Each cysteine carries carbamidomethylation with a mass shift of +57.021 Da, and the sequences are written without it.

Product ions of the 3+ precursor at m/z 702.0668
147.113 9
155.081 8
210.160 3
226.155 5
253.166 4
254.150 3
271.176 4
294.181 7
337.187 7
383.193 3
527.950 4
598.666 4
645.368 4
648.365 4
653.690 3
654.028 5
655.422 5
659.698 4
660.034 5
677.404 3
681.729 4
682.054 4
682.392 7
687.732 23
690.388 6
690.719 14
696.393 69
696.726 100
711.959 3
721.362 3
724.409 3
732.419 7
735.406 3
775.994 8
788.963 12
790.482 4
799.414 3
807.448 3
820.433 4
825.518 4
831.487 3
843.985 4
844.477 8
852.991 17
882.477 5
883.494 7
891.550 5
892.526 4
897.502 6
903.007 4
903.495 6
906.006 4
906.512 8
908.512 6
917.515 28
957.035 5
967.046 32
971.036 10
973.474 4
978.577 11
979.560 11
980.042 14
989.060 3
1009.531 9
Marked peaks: y(1) at 147.113; y(2) at 294.181; y(5) at 677.404; y(6) at 790.482; y(7) at 891.550; y(8) at 978.577; y(12)(2+) at 732.419; y(13)(2+) at 788.963; y(14)(2+) at 852.991; y(15)(2+) at 917.515; y(16)(2+) at 967.046; b(2) at 271.176; b(15)(2+) at 906.006; y(14)-H2O(2+) at 843.985; y(14)-NH3(2+) at 844.477; y(15)-H2O(2+) at 908.512; b(2)-H2O at 253.166; b(2)-NH3 at 254.150; b(3)-NH3 at 383.193; b(15)-NH3(2+) at 897.502; b(16)-NH3(2+) at 971.036; parent-NH3(3+) at 696.393; parent-NH3(3+) M+1 at 696.726; b(15)(2+) M+1 at 906.512
Best match: [Carbamyl]-KVEQLSRELSTLRNLFK - 99%
Theoretical neutral mass: 2103.1800 Da
Precursor error: -0.7 ppm
Share of listed intensity explained: 61%
Bond coverage: 11 of 16
Source protein: CCAAT/enhancer-binding protein beta (CEBPB, P17676)
Order not shown by the fragments: S6-L9, R13-L15

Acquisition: The sample originates from Homo sapiens. Protein digestion was performed with trypsin. Ion dissociation was performed by HCD.